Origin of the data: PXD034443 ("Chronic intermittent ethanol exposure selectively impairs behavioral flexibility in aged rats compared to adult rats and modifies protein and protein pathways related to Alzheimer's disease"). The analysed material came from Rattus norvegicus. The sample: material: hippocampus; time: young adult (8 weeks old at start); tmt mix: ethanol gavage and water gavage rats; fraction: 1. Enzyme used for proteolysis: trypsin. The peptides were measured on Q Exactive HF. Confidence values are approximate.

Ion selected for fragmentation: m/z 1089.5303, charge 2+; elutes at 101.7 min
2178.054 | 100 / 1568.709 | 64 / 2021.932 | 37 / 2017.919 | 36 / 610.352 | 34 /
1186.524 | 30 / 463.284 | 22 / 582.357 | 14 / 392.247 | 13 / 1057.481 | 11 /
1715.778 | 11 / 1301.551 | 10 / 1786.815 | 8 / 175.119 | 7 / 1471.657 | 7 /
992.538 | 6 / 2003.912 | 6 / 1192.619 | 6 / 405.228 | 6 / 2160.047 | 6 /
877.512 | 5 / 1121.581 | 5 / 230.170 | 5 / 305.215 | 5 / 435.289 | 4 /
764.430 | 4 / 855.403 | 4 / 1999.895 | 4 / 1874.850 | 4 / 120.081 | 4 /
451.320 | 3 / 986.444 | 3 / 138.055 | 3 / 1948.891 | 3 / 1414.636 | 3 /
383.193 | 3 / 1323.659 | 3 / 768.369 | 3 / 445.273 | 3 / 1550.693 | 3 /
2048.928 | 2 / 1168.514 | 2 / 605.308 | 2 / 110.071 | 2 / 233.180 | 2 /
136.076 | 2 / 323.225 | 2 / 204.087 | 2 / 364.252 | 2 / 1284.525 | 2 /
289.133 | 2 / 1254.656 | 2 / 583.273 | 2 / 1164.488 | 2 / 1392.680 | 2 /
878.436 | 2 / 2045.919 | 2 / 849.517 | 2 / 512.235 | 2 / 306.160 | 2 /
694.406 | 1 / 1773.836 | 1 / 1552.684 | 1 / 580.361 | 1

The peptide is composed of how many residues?
It contains 17 residues.

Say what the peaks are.
precursor (2178.054); y14 (1568.709); b3 (610.352); y10 (1186.524); b2 (463.284); a3 (582.357); b1 (392.247); y9 (1057.481); y15 (1715.778); y11 (1301.551); y16 (1786.815); y1 (175.119); y13 (1471.657); b7 (992.538); b9 (1192.619); y3 (405.228); b6 (877.512); b8 (1121.581); intact tag (305.215); a2 (435.289); b5 (764.430); y7 (855.403); Imm-F (120.081); y8 (986.444); y12 (1414.636); int PGID (383.193); b10 (1323.659); y6 (768.369); b2-H2O (445.273); y14-H2O (1550.693); y10-H2O (1168.514); y5 (605.308); Imm-Y (136.076); a1 (364.252); y11-NH3 (1284.525); y2-NH3 (289.133); int PGIDEA (583.273); b11-H2O (1392.680); a6 (849.517); int PGIDE (512.235); y2 (306.160); b14 (1773.836)

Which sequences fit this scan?
#1 [TMTpro]-SAFPGIDEAMSYAEVMR | 99%

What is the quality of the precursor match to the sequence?
The computed m/z is 1089.5302; the error is therefore +0.1 ppm.

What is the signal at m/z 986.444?
m/z 986.444 is labelled y8, which refers to the last 8 residues (MSYAEVMR), charge 1+.